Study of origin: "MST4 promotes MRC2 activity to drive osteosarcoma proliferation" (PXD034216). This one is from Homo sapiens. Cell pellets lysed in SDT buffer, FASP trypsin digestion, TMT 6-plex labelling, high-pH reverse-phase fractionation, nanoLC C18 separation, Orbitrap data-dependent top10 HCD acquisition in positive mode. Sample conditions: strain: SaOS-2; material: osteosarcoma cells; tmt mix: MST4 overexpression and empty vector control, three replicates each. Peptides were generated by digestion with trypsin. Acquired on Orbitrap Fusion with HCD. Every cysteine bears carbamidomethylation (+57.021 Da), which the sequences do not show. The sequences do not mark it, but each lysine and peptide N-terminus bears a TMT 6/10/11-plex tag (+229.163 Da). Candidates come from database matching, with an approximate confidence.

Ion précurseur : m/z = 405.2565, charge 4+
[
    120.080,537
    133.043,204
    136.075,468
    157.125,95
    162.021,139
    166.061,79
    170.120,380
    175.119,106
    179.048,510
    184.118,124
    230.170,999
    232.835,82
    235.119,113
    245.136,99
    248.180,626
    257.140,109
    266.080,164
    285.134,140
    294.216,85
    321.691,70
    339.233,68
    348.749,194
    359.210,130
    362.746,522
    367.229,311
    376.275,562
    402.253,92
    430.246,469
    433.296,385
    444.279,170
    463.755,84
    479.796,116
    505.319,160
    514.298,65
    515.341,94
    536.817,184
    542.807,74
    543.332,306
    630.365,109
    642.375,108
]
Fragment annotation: 136.075 -> Imm-Y, 230.170 -> intact tag, 294.216 -> b1++, 362.746 -> b2++, 376.275 -> y1, 433.296 -> y2, 444.279 -> b3++, 479.796 -> b4++, 536.817 -> b5++
Suggested sequence: KHYANIGK (0.99)
Molecular formula: C66[13C]12H127N16[15N]3O17
Calculated monoisotopic mass: 1616.9971 Da
Mass error: -0.1 ppm
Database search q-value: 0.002
Organism: Homo sapiens
Precursor neutral mass: 1616.997 Da
Order not shown by the fragments: none